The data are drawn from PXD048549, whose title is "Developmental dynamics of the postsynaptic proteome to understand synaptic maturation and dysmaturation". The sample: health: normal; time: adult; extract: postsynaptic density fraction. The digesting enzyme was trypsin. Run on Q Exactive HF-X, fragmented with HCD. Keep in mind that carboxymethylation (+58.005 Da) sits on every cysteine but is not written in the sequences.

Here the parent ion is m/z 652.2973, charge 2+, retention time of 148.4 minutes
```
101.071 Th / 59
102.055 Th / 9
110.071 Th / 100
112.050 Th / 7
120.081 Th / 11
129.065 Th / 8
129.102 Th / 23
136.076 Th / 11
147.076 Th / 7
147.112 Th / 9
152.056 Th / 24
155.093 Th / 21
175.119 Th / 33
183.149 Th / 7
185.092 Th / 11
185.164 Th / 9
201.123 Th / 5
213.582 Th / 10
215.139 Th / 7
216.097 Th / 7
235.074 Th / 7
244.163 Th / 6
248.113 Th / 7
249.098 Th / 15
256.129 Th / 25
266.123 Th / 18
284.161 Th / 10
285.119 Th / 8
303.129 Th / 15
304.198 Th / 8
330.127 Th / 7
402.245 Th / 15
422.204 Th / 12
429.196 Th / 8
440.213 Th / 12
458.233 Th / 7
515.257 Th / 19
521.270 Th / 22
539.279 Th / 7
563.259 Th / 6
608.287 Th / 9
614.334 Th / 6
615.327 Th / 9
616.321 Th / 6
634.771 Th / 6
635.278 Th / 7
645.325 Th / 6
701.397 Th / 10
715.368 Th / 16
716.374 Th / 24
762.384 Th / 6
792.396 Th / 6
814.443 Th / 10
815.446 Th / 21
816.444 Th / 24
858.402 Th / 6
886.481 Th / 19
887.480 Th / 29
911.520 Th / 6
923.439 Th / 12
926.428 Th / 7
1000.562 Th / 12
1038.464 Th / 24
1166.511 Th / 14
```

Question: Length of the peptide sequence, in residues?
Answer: Length: 10 residues.

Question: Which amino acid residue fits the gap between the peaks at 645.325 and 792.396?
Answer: gap=147.071; residue=phenylalanine (F); residue mass=147.068

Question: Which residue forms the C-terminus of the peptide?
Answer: Arginine [R].

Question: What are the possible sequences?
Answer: HQDMFQDLNR
Estimated probability: 0.99
Could also be: nothing close

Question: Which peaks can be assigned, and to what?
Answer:
101.071: immonium Q
110.071: immonium H
120.081: immonium F
175.119: y1
248.113: b2-H2O
249.098: b2-NH3
266.123: b2
402.245: y3
645.325: y5
792.396: y6
923.439: y7
1038.464: y8
1166.511: y9

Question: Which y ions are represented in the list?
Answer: y1, y3, y5, y6, y7, y8 and y9.

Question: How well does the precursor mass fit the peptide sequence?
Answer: The expected m/z is 652.2960, making the error +1.9 ppm.

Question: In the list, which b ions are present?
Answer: b2.

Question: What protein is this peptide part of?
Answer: Adhesion G protein-coupled receptor B1 (Adgrb1, Q3UHD1, Mus musculus), residues 1490 to 1499 (not unique: other genes encoding it, 1).